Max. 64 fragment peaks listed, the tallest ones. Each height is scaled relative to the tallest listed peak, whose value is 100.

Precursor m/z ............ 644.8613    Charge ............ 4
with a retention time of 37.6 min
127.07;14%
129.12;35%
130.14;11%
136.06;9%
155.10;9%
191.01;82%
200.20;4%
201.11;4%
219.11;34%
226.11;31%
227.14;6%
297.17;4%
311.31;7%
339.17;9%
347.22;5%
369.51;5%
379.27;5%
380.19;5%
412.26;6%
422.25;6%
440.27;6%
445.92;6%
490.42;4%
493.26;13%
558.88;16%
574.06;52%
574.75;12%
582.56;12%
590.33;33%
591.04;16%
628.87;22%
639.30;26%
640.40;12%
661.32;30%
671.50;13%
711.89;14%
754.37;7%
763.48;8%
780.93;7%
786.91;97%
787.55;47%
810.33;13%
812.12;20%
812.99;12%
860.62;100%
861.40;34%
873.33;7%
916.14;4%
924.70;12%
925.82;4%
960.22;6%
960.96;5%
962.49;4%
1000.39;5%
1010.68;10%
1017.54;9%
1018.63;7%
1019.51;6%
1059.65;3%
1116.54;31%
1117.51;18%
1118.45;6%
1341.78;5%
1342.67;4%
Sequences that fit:
- M[Oxidation]APGALTAKPPLAPKPGTTVASGVTAR (confident)
Mods: oxidation on M1
Monoisotopic mass: 2575.4156 Da
Bond coverage: 15 of 26
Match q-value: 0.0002
Source protein: TBC1 domain family member 10B (Tbc1d10b, Q8BHL3)
Location: 144-170
Species: Mus musculus
Fragment annotation:
191.01 a2
219.11 b2
347.22 y3
558.88 y12(2+)
574.06 y18(3+)
590.33 y6
639.30 b20(3+)
661.32 y7
671.50 y14(2+)
711.89 y22(3+)
763.48 y16(2+)
786.91 y25(3+)
812.12 y17(2+)
860.62 y18(2+)
861.40 y9
924.70 y19(2+)
960.22 y20(2+)
962.49 y10
1010.68 y21(2+)
1116.54 y12
1117.51 y12 isotope
1341.78 y14
1342.67 y14 isotope

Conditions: Organism of origin: Mus musculus. Experimental condition: strain: Swiss; material: brain synaptic membrane fraction; time: postnatal day 15; extract: co-immunoprecipitation, on-bead tryptic digest. The proteins were cleaved with trypsin. Instrument: Orbitrap Fusion; fragmentation: HCD. Fragments were measured at unit resolution, so match them within 0.5 m/z.